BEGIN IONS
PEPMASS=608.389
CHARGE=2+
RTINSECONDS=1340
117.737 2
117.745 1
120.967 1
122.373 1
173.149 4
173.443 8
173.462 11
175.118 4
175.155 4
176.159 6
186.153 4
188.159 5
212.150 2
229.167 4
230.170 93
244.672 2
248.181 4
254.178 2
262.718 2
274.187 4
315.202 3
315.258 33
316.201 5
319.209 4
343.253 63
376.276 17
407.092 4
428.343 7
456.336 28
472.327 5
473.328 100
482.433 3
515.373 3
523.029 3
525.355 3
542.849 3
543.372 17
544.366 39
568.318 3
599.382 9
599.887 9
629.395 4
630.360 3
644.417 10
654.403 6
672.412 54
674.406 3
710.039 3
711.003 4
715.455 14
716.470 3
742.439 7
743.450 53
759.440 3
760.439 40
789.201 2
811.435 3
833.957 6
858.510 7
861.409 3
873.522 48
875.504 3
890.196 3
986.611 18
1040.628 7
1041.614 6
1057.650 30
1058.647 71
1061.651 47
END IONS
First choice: (+229.16)-LLSEAPK(+229.16) - 0.98
Mods: a TMT 6/10/11-plex tag on the N-terminus and a TMT 6/10/11-plex tag on K7; Elemental formula: C50[13C]8H100N10[15N]2O15; Share of listed intensity explained: 66%; Bond coverage: 6 of 6; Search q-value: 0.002; Protein match: Small ribosomal subunit protein eS25x (RPS25D, Q8GYL5)
Labelled peaks: 376.276 y1 +K(+229.16); 473.328 y2 +P; 544.366 y3 +A; 760.439 y5 +SE; 873.522 y6 +L; 343.253 b1 +(+229.16)-L; 456.336 b2 +L; 543.372 b3 +S; 672.412 b4 +E; 743.450 b5 +A; 525.355 b3-H2O; 654.403 b4-H2O; 315.258 a1; 428.343 a2; 515.373 a3; 644.417 a4; 715.455 a5; 599.382 p-H2O++; 230.170 intact tag; 599.887 p-H2O++ iso1

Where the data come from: The analysed material came from Arabidopsis thaliana. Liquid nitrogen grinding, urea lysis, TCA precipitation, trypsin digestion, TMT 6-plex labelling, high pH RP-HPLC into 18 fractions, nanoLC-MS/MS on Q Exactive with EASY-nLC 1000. Sample details: material: seedling. Proteins were proteolysed with trypsin. The fragmentation method was HCD, and the measurements were made on Q Exactive.